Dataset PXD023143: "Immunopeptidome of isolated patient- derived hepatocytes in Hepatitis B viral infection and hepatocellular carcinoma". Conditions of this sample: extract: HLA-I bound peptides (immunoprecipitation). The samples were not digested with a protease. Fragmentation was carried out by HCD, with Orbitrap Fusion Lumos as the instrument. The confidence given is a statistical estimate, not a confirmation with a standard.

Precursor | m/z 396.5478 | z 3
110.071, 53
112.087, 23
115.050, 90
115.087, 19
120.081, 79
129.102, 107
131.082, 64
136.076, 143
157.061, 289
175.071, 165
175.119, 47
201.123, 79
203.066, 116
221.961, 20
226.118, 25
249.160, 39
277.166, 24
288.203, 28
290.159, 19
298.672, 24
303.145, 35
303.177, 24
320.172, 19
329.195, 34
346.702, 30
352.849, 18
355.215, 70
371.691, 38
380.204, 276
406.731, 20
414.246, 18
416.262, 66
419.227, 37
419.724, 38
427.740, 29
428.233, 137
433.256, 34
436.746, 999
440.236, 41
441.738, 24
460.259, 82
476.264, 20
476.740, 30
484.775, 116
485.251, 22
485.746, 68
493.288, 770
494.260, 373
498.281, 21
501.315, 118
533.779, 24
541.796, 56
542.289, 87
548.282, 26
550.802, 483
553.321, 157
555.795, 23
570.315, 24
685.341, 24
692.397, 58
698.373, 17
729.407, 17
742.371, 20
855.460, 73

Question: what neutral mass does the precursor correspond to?
The value is 1186.622 Da, the product of (m/z − 1.00728) and 3.

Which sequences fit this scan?
SDLYRHQRL
Probability: 99%

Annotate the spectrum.
imm. H = 110.071 | imm. R-NH3 = 112.087 | imm. Y = 136.076 | a2 = 175.071 | b2 = 203.066 | y4++ = 277.166 | y2 = 288.203 | int. YR = 320.172 | y7+++ = 329.195 | y5-NH3++ = 346.702 | y5++ = 355.215 | y3 = 416.262 | y6-NH3++ = 428.233 | int. LYR = 433.256 | y6++ = 436.746 | y7-NH3++ = 484.775 | y7++ = 493.288 | y8-H2O++ = 541.796 | y8-NH3++ = 542.289 | int. DLYR = 548.282 | y8++ = 550.802 | y4 = 553.321 | int. LYRH = 570.315 | y5-NH3 = 692.397 | y6-NH3 = 855.460